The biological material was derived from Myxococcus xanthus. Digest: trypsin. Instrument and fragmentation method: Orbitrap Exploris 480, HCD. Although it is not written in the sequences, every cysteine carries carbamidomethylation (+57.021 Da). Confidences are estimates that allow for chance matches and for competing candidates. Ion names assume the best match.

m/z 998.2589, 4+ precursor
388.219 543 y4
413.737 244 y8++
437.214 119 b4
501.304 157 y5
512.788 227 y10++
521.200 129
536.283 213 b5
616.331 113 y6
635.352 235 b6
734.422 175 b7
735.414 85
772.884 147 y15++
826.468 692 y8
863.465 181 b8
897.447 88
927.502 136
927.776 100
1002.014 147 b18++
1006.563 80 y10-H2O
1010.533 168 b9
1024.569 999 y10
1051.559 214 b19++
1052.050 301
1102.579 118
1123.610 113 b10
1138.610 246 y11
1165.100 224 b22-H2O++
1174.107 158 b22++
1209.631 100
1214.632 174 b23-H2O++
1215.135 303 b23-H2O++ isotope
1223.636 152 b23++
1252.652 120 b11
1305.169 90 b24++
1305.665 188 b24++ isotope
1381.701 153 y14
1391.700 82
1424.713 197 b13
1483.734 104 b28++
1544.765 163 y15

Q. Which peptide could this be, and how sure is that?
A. IGHEVVVEFLEGDPDRPIVTGSVYN[Deamidated]GANPTPIDLPGSK - high

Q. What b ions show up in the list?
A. b4, b5, b6, b7, b8, b9, b10, b11, b13, b18, b19, b22, b23, b24 and b28.

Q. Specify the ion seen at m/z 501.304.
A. At m/z 501.304: y5, corresponding to the last 5 residues (LPGSK), charge 1+.

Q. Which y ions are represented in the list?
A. y4, y5, y6, y8, y10, y11, y14 and y15.

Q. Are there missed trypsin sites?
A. No site was missed.